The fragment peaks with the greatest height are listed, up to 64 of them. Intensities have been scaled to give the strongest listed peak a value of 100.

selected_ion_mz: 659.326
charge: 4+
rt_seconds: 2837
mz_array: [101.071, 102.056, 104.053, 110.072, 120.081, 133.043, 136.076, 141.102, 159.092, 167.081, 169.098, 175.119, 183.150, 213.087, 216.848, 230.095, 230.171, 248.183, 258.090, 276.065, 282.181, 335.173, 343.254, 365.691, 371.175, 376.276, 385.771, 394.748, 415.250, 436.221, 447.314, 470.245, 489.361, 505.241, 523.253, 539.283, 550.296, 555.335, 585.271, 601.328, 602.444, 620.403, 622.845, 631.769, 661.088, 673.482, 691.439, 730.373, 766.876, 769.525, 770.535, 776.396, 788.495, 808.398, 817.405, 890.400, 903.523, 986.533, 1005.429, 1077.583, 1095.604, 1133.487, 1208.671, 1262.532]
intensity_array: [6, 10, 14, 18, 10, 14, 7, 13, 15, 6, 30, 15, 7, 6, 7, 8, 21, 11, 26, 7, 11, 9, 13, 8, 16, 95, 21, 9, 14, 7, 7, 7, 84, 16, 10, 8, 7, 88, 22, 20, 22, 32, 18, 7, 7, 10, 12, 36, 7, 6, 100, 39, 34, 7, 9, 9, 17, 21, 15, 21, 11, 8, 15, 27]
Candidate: (tmt)-GQWEC(cam)DQEPC(cam)LVDPAMIK(tmt) (confidence 99%)
Mods: a TMT 6/10/11-plex tag on the N-terminus, carbamidomethylation on C5, carbamidomethylation on C10 and a TMT 6/10/11-plex tag on K18; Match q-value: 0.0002
Fragment matches: 376.28 -> y1, 489.36 -> y2, 620.40 -> y3, 691.44 -> y4, 788.50 -> y5, 394.75 -> y5^2, 903.52 -> y6, 415.25 -> b2, 601.33 -> b3, 730.37 -> b4, 890.40 -> b5, 1005.43 -> b6, 1133.49 -> b7, 1262.53 -> b8, 371.18 -> int PC(cam)L, 470.25 -> int PC(cam)LV, 585.27 -> int PC(cam)LVD, 101.07 -> immonium Q, 102.06 -> immonium E, 104.05 -> immonium M, 133.04 -> immonium C(cam), 159.09 -> immonium W, 230.17 -> intact tag

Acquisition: Origin (species): Rattus norvegicus. Recorded for this sample: material: adenohypophysis; multiplexed conditions: negative control and GnRH (gonadorelin) treated. Digestion protease: trypsin. For these measurements the instrument was Q Exactive HF and fragmentation was done by HCD.